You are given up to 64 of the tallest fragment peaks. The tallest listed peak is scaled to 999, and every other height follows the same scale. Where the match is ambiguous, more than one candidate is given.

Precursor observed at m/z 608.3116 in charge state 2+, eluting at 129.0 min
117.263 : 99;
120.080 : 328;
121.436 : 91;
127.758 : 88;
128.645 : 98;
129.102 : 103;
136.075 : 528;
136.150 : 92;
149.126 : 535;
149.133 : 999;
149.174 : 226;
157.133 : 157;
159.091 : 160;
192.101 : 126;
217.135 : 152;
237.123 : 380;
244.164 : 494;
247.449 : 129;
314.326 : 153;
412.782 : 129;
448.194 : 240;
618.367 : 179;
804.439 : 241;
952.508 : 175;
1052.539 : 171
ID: YTFWNFIPK [99%]
Formula: C63H82N12O13
Calculated mass: 1214.6124 Da
Error: -3.1 ppm
Explained intensity: 43%
Taxon: Homo sapiens
Precursor neutral mass: 1214.609 Da
Residues the ladder does not order: T2-F3, N5-I7, P8-K9
What each peak is:
* 244.164 = y2
* 618.367 = y5
* 804.439 = y6
* 1052.539 = y8
* 129.102 = y1-H2O
* 237.123 = a2
* 120.080 = imm F
* 136.075 = imm Y
* 159.091 = imm W

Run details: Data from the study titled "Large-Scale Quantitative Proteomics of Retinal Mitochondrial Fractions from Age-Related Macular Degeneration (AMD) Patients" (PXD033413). This sample is of Homo sapiens origin. Experimental condition: material: retinal pigment epithelium, organelle-enriched fraction; clinical group: no AMD (Minnesota Grading System stage 1). Digestion enzyme: trypsin. Acquired on Orbitrap Fusion Lumos.